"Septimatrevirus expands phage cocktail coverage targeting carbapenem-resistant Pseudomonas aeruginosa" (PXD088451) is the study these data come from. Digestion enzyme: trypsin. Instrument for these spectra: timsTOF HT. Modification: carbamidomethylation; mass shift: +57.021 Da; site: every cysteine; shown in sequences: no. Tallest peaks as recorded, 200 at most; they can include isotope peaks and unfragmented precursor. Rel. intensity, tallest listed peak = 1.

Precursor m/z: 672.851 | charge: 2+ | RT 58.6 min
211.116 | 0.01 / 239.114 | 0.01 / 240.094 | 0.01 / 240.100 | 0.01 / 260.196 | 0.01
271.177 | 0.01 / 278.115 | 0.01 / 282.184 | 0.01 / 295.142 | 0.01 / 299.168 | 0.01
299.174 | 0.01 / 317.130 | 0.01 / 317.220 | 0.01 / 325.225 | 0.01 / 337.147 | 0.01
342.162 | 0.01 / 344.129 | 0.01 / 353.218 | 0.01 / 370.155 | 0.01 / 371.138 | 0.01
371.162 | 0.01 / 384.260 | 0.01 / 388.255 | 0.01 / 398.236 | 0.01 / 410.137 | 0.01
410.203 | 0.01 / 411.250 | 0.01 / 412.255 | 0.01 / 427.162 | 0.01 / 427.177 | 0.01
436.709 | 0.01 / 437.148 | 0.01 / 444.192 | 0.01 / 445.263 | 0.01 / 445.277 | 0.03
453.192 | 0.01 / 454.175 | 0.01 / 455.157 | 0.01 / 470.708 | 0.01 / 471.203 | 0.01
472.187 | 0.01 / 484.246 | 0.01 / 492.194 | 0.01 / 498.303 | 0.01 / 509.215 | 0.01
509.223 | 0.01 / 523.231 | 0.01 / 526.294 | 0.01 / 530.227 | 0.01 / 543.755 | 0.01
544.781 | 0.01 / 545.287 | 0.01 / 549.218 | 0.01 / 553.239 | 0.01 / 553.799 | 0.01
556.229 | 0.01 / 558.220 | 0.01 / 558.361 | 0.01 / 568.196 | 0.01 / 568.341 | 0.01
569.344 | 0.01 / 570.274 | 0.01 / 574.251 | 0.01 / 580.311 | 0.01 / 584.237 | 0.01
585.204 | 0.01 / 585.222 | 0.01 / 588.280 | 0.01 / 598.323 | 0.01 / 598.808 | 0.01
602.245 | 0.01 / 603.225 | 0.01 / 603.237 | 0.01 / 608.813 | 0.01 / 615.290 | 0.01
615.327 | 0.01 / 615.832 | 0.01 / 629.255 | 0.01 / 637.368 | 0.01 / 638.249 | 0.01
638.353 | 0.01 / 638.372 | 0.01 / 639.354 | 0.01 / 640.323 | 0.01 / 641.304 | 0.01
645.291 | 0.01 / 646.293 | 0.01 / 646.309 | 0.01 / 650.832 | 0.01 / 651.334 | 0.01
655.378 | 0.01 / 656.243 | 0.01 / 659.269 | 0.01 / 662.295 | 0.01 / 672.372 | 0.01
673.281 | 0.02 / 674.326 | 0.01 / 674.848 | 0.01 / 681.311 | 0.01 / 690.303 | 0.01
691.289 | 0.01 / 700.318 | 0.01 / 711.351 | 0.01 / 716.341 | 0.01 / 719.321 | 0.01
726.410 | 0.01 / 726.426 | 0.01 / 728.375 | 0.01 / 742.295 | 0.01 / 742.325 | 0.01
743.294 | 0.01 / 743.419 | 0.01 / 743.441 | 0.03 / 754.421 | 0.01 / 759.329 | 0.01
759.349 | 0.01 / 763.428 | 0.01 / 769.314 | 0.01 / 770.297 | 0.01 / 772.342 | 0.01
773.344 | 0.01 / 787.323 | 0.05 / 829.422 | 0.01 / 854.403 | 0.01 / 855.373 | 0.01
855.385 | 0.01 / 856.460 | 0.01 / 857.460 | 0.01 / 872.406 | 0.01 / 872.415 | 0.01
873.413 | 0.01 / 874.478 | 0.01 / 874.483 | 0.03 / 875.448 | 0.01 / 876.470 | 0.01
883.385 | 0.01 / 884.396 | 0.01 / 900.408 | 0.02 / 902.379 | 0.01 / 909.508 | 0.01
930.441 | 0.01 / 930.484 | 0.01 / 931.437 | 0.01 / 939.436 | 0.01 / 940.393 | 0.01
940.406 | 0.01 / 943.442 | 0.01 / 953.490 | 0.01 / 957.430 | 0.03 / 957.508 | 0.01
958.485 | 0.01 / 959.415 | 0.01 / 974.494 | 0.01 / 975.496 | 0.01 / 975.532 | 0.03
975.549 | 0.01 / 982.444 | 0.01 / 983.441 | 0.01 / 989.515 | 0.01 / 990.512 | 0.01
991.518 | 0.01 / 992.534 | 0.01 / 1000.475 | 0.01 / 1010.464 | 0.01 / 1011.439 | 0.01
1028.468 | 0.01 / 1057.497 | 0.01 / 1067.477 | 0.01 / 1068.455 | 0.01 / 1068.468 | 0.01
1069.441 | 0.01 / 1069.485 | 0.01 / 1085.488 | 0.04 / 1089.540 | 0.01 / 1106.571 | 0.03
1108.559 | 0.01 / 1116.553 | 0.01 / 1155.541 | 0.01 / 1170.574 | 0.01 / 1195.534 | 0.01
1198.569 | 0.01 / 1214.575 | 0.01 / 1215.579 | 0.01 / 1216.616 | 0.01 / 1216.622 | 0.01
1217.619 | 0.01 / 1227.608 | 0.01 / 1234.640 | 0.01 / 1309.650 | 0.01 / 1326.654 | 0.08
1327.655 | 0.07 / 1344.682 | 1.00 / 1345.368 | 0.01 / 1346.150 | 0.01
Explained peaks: nothing assigned
Candidate sequences: none found